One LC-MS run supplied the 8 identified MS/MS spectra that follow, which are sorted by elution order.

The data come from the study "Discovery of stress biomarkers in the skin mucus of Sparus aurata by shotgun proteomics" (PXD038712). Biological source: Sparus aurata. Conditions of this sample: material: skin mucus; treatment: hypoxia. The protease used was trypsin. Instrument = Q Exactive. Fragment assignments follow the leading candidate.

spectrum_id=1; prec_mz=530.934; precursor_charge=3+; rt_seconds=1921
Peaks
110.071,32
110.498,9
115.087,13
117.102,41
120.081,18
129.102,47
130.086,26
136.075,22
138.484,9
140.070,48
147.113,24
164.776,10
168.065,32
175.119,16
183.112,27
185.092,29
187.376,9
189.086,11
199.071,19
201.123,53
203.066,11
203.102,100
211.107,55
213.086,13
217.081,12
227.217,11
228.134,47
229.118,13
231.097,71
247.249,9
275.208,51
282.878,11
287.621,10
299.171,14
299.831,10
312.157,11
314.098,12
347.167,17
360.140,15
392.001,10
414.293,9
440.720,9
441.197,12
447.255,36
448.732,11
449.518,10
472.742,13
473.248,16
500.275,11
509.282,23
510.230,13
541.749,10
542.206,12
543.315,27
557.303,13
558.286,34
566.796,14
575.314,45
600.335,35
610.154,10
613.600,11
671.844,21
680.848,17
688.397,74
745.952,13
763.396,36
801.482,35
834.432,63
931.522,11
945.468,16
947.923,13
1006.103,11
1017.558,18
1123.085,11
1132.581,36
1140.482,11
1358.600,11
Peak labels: 147.11 is y1 +K, 275.21 is y2 +K, 447.26 is y4 +GD, 575.31 is y5 +Q, 688.40 is y6 +I, 801.48 is y7 +I, 1017.56 is y9 +SE, 509.28 is y9++, 1132.58 is y10 +D, 566.80 is y10++, 680.85 is y12++ +EV, 231.10 is b2 +TE, 360.14 is b3 +E, 129.10 is y1-H2O, 130.09 is y1-NH3, 557.30 is y5-H2O, 558.29 is y5-NH3, 500.28 is y9-H2O++, 671.84 is y12-H2O++, 213.09 is b2-H2O, 441.20 is b4-H2O, 203.10 is a2
Proposed peptide: TEEVDSEIIQGDKK
Confidence: confident
PTMs: none
Calculated monoisotopic mass: 1589.7784 Da
From protein: Keratin 97 (LOC115578798, A0A671TRP5)
Protein positions: 417-430
Probably mixed in: VQAYGPGLEK, charge 2, m/z 531.29; its peaks: 228.13 is b2, 299.17 is b3, 543.32 is y5, 600.34 is y6, 763.40 is y7, 834.43 is y8

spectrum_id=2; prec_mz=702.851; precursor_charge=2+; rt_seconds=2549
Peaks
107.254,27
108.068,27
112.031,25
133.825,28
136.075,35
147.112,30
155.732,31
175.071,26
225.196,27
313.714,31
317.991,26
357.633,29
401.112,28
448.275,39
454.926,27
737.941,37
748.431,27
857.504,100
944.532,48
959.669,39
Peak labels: 147.11 is y1 +K, 448.28 is y4 +SLT, 857.50 is y8, 944.53 is y9 +S, 175.07 is b2 +SS
Proposed peptide: SSGNDSPALQSLTK
Confidence: probable
PTMs: none
Calculated monoisotopic mass: 1403.6892 Da
From protein: Aldo-keto reductase family 1 member B7-like (LOC115585596, A0A671VUF3)
Protein positions: 76-89

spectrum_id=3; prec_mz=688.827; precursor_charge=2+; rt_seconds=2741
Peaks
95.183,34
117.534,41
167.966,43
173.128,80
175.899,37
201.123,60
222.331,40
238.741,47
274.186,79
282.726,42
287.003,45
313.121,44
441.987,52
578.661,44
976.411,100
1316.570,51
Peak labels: 274.19 is y2 +VR, 976.41 is y8, 201.12 is b2 +SL, 173.13 is a2
Proposed peptide: SLSISC(cam)ENPDVR
Confidence: probable
PTMs: carbamidomethylation on C6
Calculated monoisotopic mass: 1375.6402 Da
From protein: Tripartite motif-containing protein 16-like (LOC115589545, A0A671UQ04)
Protein positions: 318-329

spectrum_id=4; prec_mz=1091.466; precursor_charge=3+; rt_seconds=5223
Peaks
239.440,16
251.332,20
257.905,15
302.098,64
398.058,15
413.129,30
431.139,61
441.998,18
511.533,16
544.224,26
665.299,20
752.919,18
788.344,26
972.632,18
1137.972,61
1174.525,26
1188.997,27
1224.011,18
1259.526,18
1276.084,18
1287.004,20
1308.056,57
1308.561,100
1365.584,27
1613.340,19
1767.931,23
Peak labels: 1174.53 is y9, 788.34 is y13++, 1137.97 is y19++, 1224.01 is y21++ +AT, 1259.53 is y22++ +A, 1308.06 is y23++ +P, 431.14 is b4, 544.22 is b5 +L, 413.13 is b4-H2O, 302.10 is internal ADD, 1308.56 is y23++ isotope
Proposed peptide: (ac)-SADDLNPAATPTPC(cam)EDTQGDGRWMSMHNR
Confidence: probable
PTMs: acetylation on the N-terminus and carbamidomethylation on C14
Calculated monoisotopic mass: 3271.3717 Da
From protein: Platelet-activating factor acetylhydrolase IB subunit alpha1 (PAFAH1B3, A0A671WH66)
Protein positions: 2-30

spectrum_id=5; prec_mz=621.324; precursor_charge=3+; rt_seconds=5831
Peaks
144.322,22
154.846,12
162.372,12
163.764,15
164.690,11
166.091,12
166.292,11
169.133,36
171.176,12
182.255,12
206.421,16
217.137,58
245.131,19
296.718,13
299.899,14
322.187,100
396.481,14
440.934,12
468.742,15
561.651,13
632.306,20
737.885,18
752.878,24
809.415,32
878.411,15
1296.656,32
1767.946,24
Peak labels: 322.19 is y2 +FR, 632.31 is y11++, 752.88 is y13++ +QI, 809.42 is y14++ +L, 245.13 is b2 +LM, 217.14 is a2
Proposed peptide: LMLQIDNGRLAAEDFR
Confidence: probable
PTMs: none
Calculated monoisotopic mass: 1860.9516 Da
From protein: Keratin 97 (LOC115578798, A0A671TRP5)
Protein positions: 138-153

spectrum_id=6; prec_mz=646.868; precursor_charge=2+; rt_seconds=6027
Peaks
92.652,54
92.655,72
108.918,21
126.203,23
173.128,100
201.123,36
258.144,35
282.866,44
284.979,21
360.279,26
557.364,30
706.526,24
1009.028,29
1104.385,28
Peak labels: 557.36 is y5, 201.12 is b2 +TV, 258.14 is b3 +G, 173.13 is a2
Proposed peptide: TVGVMFTPLTVK
Confidence: probable
PTMs: none
Calculated monoisotopic mass: 1291.7210 Da
From protein: Eukaryotic translation initiation factor 3 subunit F (EIF3F, A0A671UPF0)
Protein positions: 151-162

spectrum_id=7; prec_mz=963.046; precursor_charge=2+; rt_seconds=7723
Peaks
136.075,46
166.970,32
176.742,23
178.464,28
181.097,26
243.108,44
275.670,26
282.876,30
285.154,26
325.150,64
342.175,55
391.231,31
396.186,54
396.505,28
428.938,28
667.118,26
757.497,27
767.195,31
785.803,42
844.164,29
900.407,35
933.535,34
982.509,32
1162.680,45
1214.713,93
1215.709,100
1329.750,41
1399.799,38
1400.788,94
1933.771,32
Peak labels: 391.23 is y3 +PFK, 933.54 is y9, 1214.71 is y12 +PAL, 1399.80 is y14 +AN, 243.11 is b2 +QN, 342.18 is b3 +V, 325.15 is b3-NH3, 396.19 is b4-NH3, 285.15 is internal NVA, 1215.71 is y12 isotope
Proposed peptide: QNVAIANPALGVSVLSPFK
Confidence: probable
PTMs: none
Calculated monoisotopic mass: 1924.0782 Da
From protein: Nectin cell adhesion molecule 1 (NECTIN1, A0A671XPF7)
Protein positions: 67-85

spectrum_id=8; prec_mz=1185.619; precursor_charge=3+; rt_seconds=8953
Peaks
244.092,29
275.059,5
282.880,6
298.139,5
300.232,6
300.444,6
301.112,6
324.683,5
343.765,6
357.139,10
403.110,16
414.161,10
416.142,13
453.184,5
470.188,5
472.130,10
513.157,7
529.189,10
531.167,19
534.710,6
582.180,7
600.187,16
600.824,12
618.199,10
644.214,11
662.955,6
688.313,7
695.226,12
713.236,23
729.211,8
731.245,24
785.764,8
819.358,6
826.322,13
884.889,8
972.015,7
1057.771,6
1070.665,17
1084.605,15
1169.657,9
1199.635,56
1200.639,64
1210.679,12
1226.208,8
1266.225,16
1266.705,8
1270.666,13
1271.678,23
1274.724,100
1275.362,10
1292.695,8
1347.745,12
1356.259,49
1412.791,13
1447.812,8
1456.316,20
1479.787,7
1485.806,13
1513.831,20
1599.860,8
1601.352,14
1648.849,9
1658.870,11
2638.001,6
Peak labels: 1070.67 is y9, 1084.61 is y18++, 1169.66 is y20++ +AV, 1226.21 is y21++ +I, 1274.72 is y22++ +P, 1356.26 is y23++ +Y, 1412.79 is y24++ +L, 1456.32 is y25++ +S, 1513.83 is y26++ +D, 1599.86 is y28++ +GD, 357.14 is b4, 414.16 is b5 +G, 529.19 is b6 +D, 644.21 is b7 +D, 731.25 is b8 +S, 1266.23 is y22-NH3++, 1347.75 is y23-NH3++, 1447.81 is y25-NH3++, 1648.85 is y29-NH3++, 713.24 is b8-H2O, 826.32 is b9-H2O, 244.09 is internal NE, 301.11 is internal GADG, 403.11 is internal DGDD
Proposed peptide: (ac)-AGADGDDSLYPIAVLIDELRNEDVQLRLNSIK
Confidence: probable
PTMs: acetylation on the N-terminus
Calculated monoisotopic mass: 3553.8264 Da
From protein: Protein phosphatase 2, regulatory subunit A, beta b (PPP2R1B, A0A671WF64)
Protein positions: 49-80
Probably mixed in: SGDISDLMEAYGSLDNVAMVTLAPELANSQSVVR, charge 3, m/z 1184.91; its peaks: 688.31 is b7, 819.36 is b8, 1199.64 is y11, 1270.67 is y12